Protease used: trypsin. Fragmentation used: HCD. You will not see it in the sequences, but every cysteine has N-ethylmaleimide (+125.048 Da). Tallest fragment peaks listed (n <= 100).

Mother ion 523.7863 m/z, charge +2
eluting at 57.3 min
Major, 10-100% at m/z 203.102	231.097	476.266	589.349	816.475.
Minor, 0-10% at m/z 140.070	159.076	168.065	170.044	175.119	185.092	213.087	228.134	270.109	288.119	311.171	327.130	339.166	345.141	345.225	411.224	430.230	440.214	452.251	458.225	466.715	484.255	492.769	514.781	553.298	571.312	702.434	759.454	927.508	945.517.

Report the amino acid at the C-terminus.
It is arginine (R).

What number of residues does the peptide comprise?
Length: 10 residues.

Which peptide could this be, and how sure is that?
TEGGIIMGLR
ID confidence: 99%

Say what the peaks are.
175.119 -> y1; 203.102 -> a2; 213.087 -> b2-H2O; 228.134 -> int(GGI); 231.097 -> b2; 270.109 -> b3-H2O; 288.119 -> b3; 327.130 -> b4-H2O; 345.141 -> b4; 345.225 -> y3; 430.230 -> a5; 440.214 -> b5-H2O; 458.225 -> b5; 476.266 -> y4; 514.781 -> precursor-H2O^2+; 553.298 -> b6-H2O; 571.312 -> b6; 589.349 -> y5; 702.434 -> y6; 759.454 -> y7; 816.475 -> y8; 927.508 -> y9-H2O; 945.517 -> y9

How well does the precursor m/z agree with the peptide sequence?
The calculated m/z is 523.7868, so the error is -0.9 ppm.

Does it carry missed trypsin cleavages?
Zero.

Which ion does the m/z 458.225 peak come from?
m/z 458.225 represents b5, namely the first 5 residues (TEGGI), charge 1+.

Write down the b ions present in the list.
b2, b3, b4, b5 and b6.